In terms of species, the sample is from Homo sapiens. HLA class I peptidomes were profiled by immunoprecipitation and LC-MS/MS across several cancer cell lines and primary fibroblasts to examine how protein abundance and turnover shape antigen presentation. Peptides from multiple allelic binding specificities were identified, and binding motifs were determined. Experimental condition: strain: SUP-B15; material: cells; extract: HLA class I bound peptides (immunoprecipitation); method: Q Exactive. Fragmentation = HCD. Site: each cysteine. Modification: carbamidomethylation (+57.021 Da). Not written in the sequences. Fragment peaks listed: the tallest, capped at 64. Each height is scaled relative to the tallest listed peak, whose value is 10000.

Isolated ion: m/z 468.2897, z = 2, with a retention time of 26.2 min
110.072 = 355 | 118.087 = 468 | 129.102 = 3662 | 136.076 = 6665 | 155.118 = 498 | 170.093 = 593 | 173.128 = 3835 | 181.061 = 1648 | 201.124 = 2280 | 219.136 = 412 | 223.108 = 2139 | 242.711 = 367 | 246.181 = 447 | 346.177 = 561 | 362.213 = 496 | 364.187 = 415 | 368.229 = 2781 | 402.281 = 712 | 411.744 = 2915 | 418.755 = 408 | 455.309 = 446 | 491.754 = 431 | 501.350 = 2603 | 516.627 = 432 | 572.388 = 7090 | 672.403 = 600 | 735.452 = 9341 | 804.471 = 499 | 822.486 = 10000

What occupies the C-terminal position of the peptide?
That is valine (V).

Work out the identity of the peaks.
118.087 [y1 +V], 246.181 [y2 +K], 402.281 [y3 +R], 501.350 [y4 +V], 572.388 [y5 +A], 735.452 [y6 +Y], 368.229 [y6^2+], 822.486 [y7 +S], 411.744 [y7^2+], 201.124 [b2 +LS], 364.187 [b3 +Y], 804.471 [y7-H2O], 346.177 [b3-H2O], 173.128 [a2], 455.309 [AVRK internal], 136.076 [imm Y]

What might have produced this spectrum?
1. LSYAVRKV, 0.99

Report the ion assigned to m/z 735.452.
mz=735.452; ion=y6; description=the last 6 residues (YAVRKV), charge 1+

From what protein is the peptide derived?
Coiled-coil alpha-helical rod protein 1 (CCHCR1, Q8TD31), residues 464 to 471.

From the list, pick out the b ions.
b2 and b3.

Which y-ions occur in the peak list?
y1, y2, y3, y4, y5, y6 and y7.